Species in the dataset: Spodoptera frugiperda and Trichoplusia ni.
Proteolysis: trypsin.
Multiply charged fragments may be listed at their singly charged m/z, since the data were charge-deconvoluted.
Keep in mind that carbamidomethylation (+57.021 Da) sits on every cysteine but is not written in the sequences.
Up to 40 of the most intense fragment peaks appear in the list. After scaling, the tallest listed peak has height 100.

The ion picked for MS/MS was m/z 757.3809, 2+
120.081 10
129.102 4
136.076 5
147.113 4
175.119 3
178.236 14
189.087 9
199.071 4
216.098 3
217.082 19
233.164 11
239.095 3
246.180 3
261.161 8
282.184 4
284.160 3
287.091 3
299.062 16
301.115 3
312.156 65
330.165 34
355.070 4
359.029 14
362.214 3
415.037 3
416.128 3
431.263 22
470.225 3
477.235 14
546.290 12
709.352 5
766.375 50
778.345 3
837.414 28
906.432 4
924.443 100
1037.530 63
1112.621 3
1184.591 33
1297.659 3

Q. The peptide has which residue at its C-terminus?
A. Lysine [K].

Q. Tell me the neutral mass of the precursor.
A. 1512.747 Da, where the mass equals 2 times (m/z − 1.00728).

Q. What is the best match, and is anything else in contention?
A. DTLFLSAGYDGQVK - very strong

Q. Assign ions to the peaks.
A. y1 (147.11) | y2 (246.18) | y4 (431.26) | y5 (546.29) | y6 (709.35) | y7 (766.38) | y8 (837.41) | y9 (924.44) | y10 (1037.53) | y11 (1184.59) | b2 (217.08) | b3 (330.17) | b4 (477.24) | y1-H2O (129.10) | y9-H2O (906.43) | b2-H2O (199.07) | b3-H2O (312.16) | a2 (189.09) | int SAG (216.10) | int LF-CO (233.16) | int LF (261.16) | int DGQ (301.12) | Imm-F (120.08) | Imm-Y (136.08)

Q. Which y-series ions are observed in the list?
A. y1, y2, y4, y5, y6, y7, y8, y9, y10 and y11.

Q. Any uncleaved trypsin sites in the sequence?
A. The peptide contains none.

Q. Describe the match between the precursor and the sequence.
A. From the calculated m/z, 757.3803, an error of +0.8 ppm follows.